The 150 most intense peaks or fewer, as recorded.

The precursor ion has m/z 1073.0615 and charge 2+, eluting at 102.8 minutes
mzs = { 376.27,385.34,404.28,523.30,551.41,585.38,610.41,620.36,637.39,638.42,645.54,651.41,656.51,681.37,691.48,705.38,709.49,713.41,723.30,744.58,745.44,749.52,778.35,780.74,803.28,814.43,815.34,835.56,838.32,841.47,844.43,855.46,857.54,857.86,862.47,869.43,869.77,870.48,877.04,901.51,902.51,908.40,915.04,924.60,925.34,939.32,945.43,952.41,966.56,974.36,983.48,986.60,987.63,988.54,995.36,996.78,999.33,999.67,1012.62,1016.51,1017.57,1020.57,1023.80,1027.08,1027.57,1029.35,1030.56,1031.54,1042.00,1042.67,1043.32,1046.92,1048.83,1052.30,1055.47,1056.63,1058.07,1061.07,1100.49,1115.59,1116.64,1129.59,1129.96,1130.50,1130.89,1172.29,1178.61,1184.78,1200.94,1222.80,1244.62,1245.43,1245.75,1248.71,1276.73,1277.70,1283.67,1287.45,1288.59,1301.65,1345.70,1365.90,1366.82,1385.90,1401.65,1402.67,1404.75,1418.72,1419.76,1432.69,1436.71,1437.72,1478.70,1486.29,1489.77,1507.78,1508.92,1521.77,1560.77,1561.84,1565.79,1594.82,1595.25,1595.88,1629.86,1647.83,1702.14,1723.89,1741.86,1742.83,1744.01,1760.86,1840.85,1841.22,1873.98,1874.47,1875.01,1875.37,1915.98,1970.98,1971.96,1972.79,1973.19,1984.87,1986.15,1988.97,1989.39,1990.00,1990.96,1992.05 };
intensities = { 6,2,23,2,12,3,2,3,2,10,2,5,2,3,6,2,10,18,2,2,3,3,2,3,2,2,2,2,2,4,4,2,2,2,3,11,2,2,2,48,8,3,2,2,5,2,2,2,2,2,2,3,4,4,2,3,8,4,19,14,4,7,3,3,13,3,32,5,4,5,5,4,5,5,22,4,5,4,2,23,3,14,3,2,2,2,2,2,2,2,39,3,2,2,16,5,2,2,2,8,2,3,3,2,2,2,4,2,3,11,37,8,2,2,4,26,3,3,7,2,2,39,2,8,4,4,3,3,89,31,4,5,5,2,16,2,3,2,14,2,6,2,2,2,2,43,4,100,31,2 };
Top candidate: [TMTpro]-VFSAC[Carbamidomethyl]FVEGMGASLLPR - secure, 99%
Molecular formula: C90[13C]7H154N22[15N]2O26S2; Bond coverage: 16 of 16; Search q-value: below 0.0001; Source protein: Monooxygenase (KY5_6676, A0A291QJQ1); Species: Streptomyces formicae; Neutral mass: 2144.108 Da; Order not shown by the fragments: none
Annotation: 585.38 = y5, 656.51 = y6, 713.41 = y7, 844.43 = y8, 901.51 = y9, 1030.56 = y10, 1129.59 = y11, 1276.73 = y12, 1436.71 = y13, 1507.78 = y14, 1594.82 = y15, 1741.86 = y16, 404.28 = b1, 551.41 = b2, 638.42 = b3, 709.49 = b4, 869.43 = b5, 1016.51 = b6, 1115.59 = b7, 1244.62 = b8, 1301.65 = b9, 1432.69 = b10, 1560.77 = b12, 1647.83 = b13, 1760.86 = b14, 1873.98 = b15, 1970.98 = b16, 1012.62 = y10-H2O, 1419.76 = y13-NH3, 1723.89 = y16-H2O, 620.36 = b3-H2O, 691.48 = b4-H2O, 1629.86 = b13-H2O, 376.27 = a1, 681.37 = a4, 841.47 = a5, 1404.75 = a10, 902.51 = y9 M+1, 1017.57 = b6 M+1, 1031.54 = y10 M+1, 1116.64 = b7 M+1, 1245.43 = b8 M+1, 1277.70 = y12 M+1, 1437.72 = y13 M+1, 1508.92 = y14 M+1, 1561.84 = b12 M+1, 1742.83 = y16 M+1

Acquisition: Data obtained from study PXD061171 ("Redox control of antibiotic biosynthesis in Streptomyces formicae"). Sample organism: Streptomyces formicae. Sample details: material: whole-cell biomass; medium: SFM agar; time: 5 days growth. Cleavage enzyme: trypsin. Tandem mass spectra were obtained on Orbitrap Eclipse by means of CID fragmentation. Fragment tolerance: 0.5 m/z.